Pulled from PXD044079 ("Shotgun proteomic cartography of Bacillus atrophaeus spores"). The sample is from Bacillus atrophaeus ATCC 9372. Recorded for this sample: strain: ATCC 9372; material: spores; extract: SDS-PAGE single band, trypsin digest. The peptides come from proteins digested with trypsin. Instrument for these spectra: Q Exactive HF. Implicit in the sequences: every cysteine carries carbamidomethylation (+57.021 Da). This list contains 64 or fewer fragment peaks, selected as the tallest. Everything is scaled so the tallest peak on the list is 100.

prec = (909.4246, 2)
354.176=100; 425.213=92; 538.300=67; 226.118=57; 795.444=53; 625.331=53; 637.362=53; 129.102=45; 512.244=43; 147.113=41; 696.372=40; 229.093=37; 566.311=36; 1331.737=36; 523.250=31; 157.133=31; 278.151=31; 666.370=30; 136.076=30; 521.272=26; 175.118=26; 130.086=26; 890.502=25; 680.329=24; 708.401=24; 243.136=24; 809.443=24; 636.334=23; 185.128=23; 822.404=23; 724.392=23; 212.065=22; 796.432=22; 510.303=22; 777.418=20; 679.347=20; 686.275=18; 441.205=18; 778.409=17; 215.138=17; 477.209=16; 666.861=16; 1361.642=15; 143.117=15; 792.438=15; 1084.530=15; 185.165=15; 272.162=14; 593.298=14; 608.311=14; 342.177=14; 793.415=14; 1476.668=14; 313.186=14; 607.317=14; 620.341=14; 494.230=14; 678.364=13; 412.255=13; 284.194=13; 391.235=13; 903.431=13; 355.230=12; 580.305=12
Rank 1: NNLDYNYVWIFNDK
Match probability: 0.99
Next best: none in contention
Mods: none; Elemental formula: C85H116N20O25; Monoisotopic mass: 1816.8420 Da; Matched intensity: 20%; Bond coverage: 8 of 13; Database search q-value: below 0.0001; From protein: Teichoic acid biosynthesis protein F (BATR1942_15750, A0ABN3ZDI9); Location: 396-409; Taxon: Bacillus atrophaeus; Observed mass: 1816.835 Da
Marked peaks:
129.10 y1-H2O+
130.09 y1-NH3+
136.08 Y immonium
147.11 y1+
212.07 b2-NH3+
229.09 b2+
342.18 b3+
523.25 y4+
636.33 y5+
822.40 y6+
1084.53 y8+
1361.64 y10+
1476.67 y11+